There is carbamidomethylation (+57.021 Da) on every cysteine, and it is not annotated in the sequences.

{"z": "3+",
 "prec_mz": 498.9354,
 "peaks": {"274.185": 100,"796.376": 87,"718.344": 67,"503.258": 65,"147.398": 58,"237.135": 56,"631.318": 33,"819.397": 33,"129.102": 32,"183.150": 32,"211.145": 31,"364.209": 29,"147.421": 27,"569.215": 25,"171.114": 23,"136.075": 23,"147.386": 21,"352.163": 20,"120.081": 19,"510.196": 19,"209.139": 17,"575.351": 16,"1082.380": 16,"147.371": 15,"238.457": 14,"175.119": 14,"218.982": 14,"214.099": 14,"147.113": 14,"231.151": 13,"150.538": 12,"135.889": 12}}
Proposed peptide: KVFTVTTSQNDVR
Posterior probability: 99%
Modifications: none; Formula: C64H107N19O22; Intensity explained: 39%; Bonds covered: 7 of 12; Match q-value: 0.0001; Protein match: Uncharacterized protein C19orf47 (LOC113496672, A0A7E5VU20); Protein positions: 232-244; Taxon: Trichoplusia ni; Measured neutral mass: 1493.784 Da
Ions assigned: {"175.12": "y1", "274.19": "y2", "503.26": "y4", "631.32": "y5", "718.34": "y6", "819.40": "y7", "575.35": "b5", "211.15": "b2-NH3", "120.08": "imm. F"}

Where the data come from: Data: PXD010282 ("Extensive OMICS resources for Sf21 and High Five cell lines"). Species in the dataset: Spodoptera frugiperda and Trichoplusia ni. The sample: strain: High Five; material: cells; extract: tryptic peptides, high pH reversed-phase prefractionated; method: MaxQuant Andromeda peak list, HCD FTMS. The proteins underwent trypsin digestion. Fragment m/z values are singly charged equivalents where a charge could be assigned, and as recorded otherwise.